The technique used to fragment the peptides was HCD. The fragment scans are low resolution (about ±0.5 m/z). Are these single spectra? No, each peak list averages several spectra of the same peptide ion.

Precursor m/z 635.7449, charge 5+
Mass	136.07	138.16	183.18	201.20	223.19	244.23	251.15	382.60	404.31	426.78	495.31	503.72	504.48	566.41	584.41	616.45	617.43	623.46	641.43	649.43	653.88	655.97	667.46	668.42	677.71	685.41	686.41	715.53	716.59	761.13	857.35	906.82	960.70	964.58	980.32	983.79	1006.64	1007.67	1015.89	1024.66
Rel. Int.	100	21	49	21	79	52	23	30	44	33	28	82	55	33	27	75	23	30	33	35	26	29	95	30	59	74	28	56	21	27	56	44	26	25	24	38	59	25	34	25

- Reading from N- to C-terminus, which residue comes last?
  Lysine (K).

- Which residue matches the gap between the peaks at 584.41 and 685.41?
  With a residue mass of 101.05, threonine (T) matches the gap of 101.00.

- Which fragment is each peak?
  - y2, 244.23
- y3, 404.31
- y5, 616.45
- y6, 715.53
- y7^2+, 426.78
- y9, 1006.64
- y15^2+, 857.35
- y16^2+, 906.82
- y17^2+, 980.32
- y17^3+, 653.88
- y18^2+, 1015.89
- y18^3+, 677.71
- y20^3+, 761.13
- b5, 584.41
- b6, 685.41
- b4-H2O, 495.31
- b9-H2O, 964.58
- a2, 201.20
- immonium Y, 136.07
- y5 isotope, 617.43
- b6 isotope, 686.41
- y6 isotope, 716.59
- y9 isotope, 1007.67

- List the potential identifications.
  #1 EVFHATPLSYAM[Oxidation]VNLRPLLPGHVLVC[Carbamidomethyl]PK: very strong

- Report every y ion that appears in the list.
  y2, y3, y5, y6, y7, y9, y15, y16, y17, y18 and y20.

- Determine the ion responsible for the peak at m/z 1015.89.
  Peak m/z 1015.89 -> y18^2+: the last 18 residues (AMVNLRPLLPGHVLVCPK), charge 2+.

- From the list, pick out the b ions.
  b5 and b6.